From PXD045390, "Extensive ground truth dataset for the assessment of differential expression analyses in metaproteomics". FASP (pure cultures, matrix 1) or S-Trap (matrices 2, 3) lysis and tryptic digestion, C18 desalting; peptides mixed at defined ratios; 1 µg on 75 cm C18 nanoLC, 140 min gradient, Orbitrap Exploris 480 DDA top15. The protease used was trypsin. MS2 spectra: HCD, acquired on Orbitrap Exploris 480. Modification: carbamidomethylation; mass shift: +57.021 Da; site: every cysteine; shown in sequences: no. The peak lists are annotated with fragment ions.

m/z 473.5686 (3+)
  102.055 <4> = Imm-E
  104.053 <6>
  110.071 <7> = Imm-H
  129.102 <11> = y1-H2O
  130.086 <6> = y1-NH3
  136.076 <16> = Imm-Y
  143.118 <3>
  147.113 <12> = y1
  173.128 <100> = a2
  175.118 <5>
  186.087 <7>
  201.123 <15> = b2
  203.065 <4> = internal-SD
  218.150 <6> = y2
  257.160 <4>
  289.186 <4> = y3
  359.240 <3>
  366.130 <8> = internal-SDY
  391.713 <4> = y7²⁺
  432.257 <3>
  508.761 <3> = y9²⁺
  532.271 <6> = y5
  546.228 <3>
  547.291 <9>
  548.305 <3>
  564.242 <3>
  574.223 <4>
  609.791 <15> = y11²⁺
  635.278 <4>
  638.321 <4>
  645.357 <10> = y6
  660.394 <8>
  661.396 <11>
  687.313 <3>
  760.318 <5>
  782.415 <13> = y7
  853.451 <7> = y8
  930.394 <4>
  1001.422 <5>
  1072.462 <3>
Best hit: SLSDYAHLNEAAK, confident
Molecular formula: C61H95N17O22
Precursor mass error: +0.1 ppm
Share of listed intensity explained: 71%
Order taken from the database: S1-L2, S3-D4, N9-E10